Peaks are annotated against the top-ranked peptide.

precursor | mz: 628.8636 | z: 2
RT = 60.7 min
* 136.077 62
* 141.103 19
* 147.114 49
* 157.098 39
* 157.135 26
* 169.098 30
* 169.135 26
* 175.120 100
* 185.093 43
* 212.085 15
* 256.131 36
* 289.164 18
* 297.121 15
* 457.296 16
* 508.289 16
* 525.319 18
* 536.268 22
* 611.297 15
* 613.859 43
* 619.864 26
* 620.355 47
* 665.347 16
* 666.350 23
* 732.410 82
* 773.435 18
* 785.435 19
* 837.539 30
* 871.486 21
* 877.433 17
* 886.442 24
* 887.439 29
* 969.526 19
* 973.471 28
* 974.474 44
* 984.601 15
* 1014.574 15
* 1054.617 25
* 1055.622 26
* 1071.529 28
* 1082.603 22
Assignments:
immonium Y 136.077
int(PA-CO) 141.103
a2 157.098
int(PA) 169.098
y1 175.120
b2 185.093
b3 256.131
b5-NH3 508.289
b5 525.319
parent-H2O++ 619.864
parent-NH3++ 620.355
y6 732.410
b7 785.435
y7-NH3 871.486
b9 969.526
y9-H2O 1054.617
y9-H2O M+1 1055.622
b10 1082.603
Top hit: SPALRPYPSLR (very high)
Modified residues: none | Formula: C57H93N17O15 | Precursor mass error: +7.1 ppm | Matched intensity: 55%

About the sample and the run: Material from Bombyx mori was analysed. Conditions of this sample: material: whole animal; time: egg, freshly laid (white); stage: egg. Digestion was done with trypsin. The fragmentation method was HCD, and the measurements were made on Orbitrap Exploris 480.